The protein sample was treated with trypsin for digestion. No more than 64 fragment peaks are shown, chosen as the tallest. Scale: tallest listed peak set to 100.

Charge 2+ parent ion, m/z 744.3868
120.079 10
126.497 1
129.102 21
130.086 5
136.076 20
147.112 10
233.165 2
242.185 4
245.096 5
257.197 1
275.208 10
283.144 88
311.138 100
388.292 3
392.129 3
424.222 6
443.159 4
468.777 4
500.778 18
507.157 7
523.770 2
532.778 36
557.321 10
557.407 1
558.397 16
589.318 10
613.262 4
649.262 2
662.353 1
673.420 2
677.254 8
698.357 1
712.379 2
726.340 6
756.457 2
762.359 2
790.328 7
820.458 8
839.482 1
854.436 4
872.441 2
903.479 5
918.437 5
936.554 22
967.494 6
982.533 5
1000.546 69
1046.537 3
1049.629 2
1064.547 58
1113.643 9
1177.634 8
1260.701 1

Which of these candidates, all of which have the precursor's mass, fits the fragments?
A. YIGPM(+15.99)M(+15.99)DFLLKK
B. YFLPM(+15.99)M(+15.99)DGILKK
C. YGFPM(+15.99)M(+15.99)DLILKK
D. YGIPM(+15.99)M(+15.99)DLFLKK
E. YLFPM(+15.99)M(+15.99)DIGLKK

B = YFLPM(+15.99)M(+15.99)DGILKK. Matched ions (b and y): 3 for A, 13 for B, 3 for C, 3 for D and 10 for E.

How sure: 99%
Peak annotations: 147.112 (y1), 275.208 (y2), 388.292 (y3), 558.397 (y5), 673.420 (y6), 820.458 (y7), 967.494 (y8), 1064.547 (y9), 532.778 (y9 2+), 1177.634 (y10), 589.318 (y10 2+), 311.138 (b2), 424.222 (b3), 129.102 (y1-H2O), 130.086 (y1-NH3), 257.197 (y2-H2O), 756.457 (y7-CH4SO), 1000.546 (y9-CH4SO), 1046.537 (y9-H2O), 500.778 (y9-CH4SO 2+), 523.770 (y9-H2O 2+), 557.321 (y10-CH4SO 2+), 1260.701 (y11-CH4SO), 283.144 (a2), 242.185 (LK internal), 245.096 (PM(+15.99) internal), 392.129 (PM(+15.99)M(+15.99) internal), 507.157 (PM(+15.99)M(+15.99)D internal), 120.079 (imm. F), 136.076 (imm. Y)